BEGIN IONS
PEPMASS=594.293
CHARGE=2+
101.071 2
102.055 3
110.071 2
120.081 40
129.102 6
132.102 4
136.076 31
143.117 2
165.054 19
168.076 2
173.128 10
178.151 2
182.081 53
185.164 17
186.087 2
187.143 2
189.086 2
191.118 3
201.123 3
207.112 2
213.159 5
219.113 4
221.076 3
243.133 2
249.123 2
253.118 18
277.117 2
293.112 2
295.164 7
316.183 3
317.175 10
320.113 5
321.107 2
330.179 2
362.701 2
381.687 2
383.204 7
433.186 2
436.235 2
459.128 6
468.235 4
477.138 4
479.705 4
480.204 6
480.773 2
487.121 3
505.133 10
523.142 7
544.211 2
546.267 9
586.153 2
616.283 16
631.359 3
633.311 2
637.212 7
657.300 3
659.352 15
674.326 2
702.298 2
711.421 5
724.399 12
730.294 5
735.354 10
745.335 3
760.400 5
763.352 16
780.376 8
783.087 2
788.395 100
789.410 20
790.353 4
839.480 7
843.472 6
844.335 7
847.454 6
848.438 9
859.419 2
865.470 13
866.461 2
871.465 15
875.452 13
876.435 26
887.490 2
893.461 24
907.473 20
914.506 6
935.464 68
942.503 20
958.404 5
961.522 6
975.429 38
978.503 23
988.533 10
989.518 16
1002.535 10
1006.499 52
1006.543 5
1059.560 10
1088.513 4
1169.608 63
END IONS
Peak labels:
182.081,y1 +Y
253.118,y2 +A
433.186,b3 +M[+15.9949]ER
546.267,b4 +L
659.352,b5 +I
330.179,b5(2+)
788.395,b6 +E
935.464,b7 +F
468.235,b7(2+)
1006.499,b8 +A
724.399,b6-CH4SO
871.465,b7-CH4SO
942.503,b8-CH4SO
631.359,a5
760.400,a6
907.473,a7
978.503,a8
102.055,imm E
120.081,imm F
136.076,imm Y
Suggested sequence: M[+15.9949]ERLIEFAY
Probability correct: 99%
PTMs: oxidation on M1
Formula: C54H82N12O16S
Monoisotopic mass: 1186.5692 Da
Cleavages seen: 6 of 8
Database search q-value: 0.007
Neutral mass: 1186.571 Da

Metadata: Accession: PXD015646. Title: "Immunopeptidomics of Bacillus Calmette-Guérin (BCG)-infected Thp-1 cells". Conditions of this sample: organism: Homo sapiens infected with Mycobacterium bovis BCG; strain: THP-1; material: macrophage-like cells (PMA-differentiated); treatment: infection with BCG-GFP; extract: HLA class I-bound peptides (W6/32 immunoprecipitation); fraction: pooled odd HPLC fractions. Take into account that no protease digestion was applied to these peptides. Mass spectrometer used: Orbitrap Fusion Lumos.